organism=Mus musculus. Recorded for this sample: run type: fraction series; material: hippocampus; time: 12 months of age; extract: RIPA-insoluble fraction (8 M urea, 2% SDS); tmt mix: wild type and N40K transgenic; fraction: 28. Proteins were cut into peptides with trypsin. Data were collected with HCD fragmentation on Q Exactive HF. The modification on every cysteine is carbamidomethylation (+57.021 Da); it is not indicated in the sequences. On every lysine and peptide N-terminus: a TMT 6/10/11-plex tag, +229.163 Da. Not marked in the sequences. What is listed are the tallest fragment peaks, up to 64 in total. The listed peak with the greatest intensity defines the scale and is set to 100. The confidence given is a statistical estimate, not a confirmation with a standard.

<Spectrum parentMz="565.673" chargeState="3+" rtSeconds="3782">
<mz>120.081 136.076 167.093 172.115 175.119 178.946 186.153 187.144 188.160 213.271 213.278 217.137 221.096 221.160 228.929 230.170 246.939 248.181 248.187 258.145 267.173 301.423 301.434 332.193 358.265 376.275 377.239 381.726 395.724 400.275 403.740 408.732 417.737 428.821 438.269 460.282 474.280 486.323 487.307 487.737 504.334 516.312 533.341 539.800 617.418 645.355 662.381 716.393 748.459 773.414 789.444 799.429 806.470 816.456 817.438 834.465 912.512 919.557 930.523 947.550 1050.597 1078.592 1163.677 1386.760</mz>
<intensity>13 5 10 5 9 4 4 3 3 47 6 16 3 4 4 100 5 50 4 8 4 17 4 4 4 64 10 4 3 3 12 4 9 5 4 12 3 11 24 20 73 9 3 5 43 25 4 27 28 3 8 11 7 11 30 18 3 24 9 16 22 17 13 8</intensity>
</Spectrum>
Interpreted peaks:
376.275: y1
504.334: y2
617.418: y3
748.459: y4
377.239: b1
533.341: b2
267.173: b2++
662.381: b3
834.465: b5
417.737: b5++
947.550: b6
474.280: b6++
1078.592: b7
539.800: b7++
358.265: y1-H2O
486.323: y2-H2O
487.307: y2-NH3
516.312: b2-NH3
645.355: b3-NH3
716.393: b4-NH3
816.456: b5-H2O
817.438: b5-NH3
408.732: b5-H2O++
930.523: b6-NH3
806.470: a5
919.557: a6
1050.597: a7
120.081: imm F
230.170: cleaved tag
Top candidate: FREATIMIQK (confidence 99%)
Theoretical neutral mass: 1693.9955 Da; Share of listed intensity explained: 65%; Backbone bonds with an ion: 8 of 9; Precursor neutral mass: 1693.997 Da; Order not shown by the fragments: A4-T5